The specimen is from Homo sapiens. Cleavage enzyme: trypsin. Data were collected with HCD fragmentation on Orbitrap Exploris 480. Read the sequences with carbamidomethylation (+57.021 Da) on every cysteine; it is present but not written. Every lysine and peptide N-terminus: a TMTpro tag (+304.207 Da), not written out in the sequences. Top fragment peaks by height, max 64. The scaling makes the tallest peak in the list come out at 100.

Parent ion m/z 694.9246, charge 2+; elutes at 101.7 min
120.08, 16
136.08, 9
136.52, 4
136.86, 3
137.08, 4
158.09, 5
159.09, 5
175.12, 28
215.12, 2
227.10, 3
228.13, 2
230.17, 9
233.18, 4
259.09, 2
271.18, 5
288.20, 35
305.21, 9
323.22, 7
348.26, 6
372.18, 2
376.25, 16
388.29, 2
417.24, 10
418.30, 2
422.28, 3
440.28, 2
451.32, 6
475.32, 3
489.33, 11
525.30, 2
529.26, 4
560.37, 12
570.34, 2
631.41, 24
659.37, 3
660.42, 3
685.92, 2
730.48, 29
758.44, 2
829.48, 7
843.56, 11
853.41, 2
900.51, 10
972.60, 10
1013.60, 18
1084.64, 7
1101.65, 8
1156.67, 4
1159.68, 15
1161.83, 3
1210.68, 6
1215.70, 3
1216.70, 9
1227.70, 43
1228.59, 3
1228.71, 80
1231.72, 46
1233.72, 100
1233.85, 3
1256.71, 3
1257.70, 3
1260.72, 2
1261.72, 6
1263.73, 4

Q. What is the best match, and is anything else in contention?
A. {"ALAAVLEELR": "near certain, 99%"}

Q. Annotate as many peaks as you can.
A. 175.12 y1; 288.20 y2; 417.24 y3; 659.37 y5; 758.44 y6; 829.48 y7; 900.51 y8; 1013.60 y9; 376.25 b1; 489.33 b2; 560.37 b3; 631.41 b4; 730.48 b5; 843.56 b6; 972.60 b7; 1101.65 b8; 158.09 y1-NH3; 271.18 y2-NH3; 529.26 y4-NH3; 348.26 a1; 685.92 prec-H2O++; 372.18 LEE internal; 305.21 cleaved tag

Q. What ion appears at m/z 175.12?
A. m/z 175.12 = y1; the last residue (R), charge 1+.

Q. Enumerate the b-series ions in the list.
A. b1, b2, b3, b4, b5, b6, b7 and b8.

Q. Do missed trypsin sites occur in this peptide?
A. Zero missed sites.